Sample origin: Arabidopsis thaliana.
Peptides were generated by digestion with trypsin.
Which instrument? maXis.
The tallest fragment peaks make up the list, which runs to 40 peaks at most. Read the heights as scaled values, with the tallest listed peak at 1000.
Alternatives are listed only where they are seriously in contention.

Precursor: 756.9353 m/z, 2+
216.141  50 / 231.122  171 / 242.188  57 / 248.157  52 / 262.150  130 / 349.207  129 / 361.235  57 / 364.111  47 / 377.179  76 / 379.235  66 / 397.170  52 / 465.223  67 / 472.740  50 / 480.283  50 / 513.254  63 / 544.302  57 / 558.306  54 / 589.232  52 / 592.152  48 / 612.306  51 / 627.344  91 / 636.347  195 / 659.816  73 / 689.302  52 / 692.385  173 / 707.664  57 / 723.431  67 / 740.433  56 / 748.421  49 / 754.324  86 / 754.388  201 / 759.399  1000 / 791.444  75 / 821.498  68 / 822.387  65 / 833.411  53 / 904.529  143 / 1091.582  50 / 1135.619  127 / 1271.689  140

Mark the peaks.
  636.347 y11^2
  692.385 y6
  904.529 y8
  1271.689 y11
  349.207 y3
  627.344 y11-H2O^2
  791.444 y7
  821.498 b7
  242.188 b2
  361.235 b3-H2O
  248.157 y2
  480.283 b4
  748.421 precursor-NH3^2

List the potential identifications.
1) LKHTELVTELTTK (99%)

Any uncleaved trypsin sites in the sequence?
missed=1; after K2.

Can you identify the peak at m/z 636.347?
m/z 636.347 corresponds to y11^2, i.e. the last 11 residues (HTELVTELTTK), charge 2+.